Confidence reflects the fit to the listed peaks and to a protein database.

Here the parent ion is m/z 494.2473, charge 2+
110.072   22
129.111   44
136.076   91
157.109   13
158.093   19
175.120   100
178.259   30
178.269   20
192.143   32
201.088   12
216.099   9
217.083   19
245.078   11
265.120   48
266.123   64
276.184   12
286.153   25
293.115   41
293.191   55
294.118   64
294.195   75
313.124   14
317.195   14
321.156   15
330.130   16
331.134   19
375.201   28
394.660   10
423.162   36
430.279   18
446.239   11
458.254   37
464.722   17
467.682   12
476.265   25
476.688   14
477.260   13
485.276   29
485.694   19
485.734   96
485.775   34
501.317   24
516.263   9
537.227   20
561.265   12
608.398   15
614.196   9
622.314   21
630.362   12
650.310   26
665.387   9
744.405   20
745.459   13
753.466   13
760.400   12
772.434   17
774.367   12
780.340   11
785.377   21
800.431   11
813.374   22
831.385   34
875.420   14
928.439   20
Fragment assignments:
y1 +R 175.12
y5 774.37
y6 +G 831.39
b4 537.23
b5 +I 650.31
b6 +Y 813.37
y1-H2O 157.11
y1-NH3 158.09
y2-NH3 321.16
a5 622.31
a6 785.38
p-NH3++ 485.73
imm. Y 136.08
Plausible peptides:
#1 RGYC[+57.0215]IYR (prob. 99%)
PTMs: carbamidomethylation on C4 | Elemental formula: C43H66N14O11S | Mass error: +4.5 ppm | Matched intensity: 30% | Backbone bonds with an ion: 5 of 6 | Observed mass: 986.480 Da | Order taken from the database: Y3-C4
Looks chimeric with: DENEALAAR (2+, m/z 494.74): b2 245.08, y3 317.20, y4 430.28, y5 501.32, y6 630.36, y7 744.41

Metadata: Taxonomy: Rhizobium etli CFN 42. Conditions of this sample: strain: CFN42; material: bacteroids from root nodules; setting: symbiosis with Phaseolus vulgaris; time: 18 days post-inoculation. Digestion enzyme: trypsin. Data were collected with HCD fragmentation on LTQ.